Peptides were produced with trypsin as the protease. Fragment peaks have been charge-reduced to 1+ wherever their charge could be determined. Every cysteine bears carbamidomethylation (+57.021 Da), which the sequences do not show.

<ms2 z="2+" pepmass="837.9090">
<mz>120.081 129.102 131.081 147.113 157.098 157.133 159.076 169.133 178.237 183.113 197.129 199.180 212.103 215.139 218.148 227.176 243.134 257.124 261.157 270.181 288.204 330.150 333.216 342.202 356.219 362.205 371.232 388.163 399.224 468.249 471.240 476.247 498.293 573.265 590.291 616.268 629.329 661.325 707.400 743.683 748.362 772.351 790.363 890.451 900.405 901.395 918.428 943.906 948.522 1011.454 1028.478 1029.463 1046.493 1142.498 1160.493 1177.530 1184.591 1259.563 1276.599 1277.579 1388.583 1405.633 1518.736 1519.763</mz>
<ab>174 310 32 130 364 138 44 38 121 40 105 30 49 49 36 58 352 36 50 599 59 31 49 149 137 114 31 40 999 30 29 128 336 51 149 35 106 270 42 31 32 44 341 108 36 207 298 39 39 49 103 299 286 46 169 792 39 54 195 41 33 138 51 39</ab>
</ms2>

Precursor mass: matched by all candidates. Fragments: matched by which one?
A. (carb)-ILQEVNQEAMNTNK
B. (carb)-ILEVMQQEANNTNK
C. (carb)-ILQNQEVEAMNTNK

B ((carb)-ILEVMQQEANNTNK).

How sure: 90%
Identified fragments: 129.102 [a(1)]; 147.113 [y(1)]; 157.098 [b(1)]; 215.139 [internal-LE-CO]; 243.134 [internal-LE]; 257.124 [internal-QQ]; 261.157 [y(2)]; 270.181 [b(2)]; 342.202 [internal-LEV]; 362.205 [y(3)]; 371.232 [a(3)]; 388.163 [internal-MQQ]; 399.224 [b(3)]; 476.247 [y(4)]; 498.293 [b(4)]; 573.265 [y(5)-NH3]; 590.291 [y(5)]; 629.329 [b(5)]; 661.325 [y(6)]; 790.363 [y(7)]; 901.395 [y(8)-NH3]; 918.428 [y(8)]; 1028.478 [y(9)-H2O]; 1029.463 [y(9)-NH3]; 1046.493 [y(9)]; 1160.493 [y(10)-NH3]; 1177.530 [y(10)]; 1259.563 [y(11)-NH3]; 1276.599 [y(11)]; 1405.633 [y(12)]; 1518.736 [y(13)]